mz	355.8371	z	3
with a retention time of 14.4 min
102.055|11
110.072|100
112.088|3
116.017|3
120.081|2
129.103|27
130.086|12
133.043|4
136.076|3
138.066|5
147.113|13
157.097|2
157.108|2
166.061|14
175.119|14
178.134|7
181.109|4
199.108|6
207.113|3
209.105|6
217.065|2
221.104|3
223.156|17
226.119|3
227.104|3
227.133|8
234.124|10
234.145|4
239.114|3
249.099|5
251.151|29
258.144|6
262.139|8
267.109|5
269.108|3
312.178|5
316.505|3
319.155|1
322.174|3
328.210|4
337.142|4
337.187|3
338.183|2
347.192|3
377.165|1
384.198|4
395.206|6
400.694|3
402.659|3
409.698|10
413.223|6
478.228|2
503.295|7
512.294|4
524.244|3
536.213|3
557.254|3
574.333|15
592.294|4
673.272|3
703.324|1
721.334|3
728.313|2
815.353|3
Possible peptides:
  HLSGEEHEK: confident, 99%
Modifications: none | Chemical formula: C44H68N14O17 | Monoisotopic mass: 1064.4887 Da | Precursor mass error: +0.7 ppm | Intensity explained: 53% | From protein: Ribosomal RNA processing protein 36 homolog (RRP36, Q96EU6) | Neutral mass: 1064.489 Da
Fragment annotation:
- 110.072: H immonium
- 251.151: b2
- 129.103: y1-H2O
- 223.156: a2
- 147.113: y1
- 130.086: y1-NH3
- 102.055: E immonium
- 395.206: b4
- 258.144: y2-H2O
- 267.109: EH internal
- 249.099: EH-H2O internal
- 524.244: b5
- 239.114: EH-CO internal
- 815.353: y7
- 207.113: y3^2
- 728.313: y6
- 338.183: b3

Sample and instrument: The sample comes from Homo sapiens. Recorded for this sample: material: cell line; strain: A2780CP70. The digesting enzyme was trypsin. Fragmentation mode: HCD.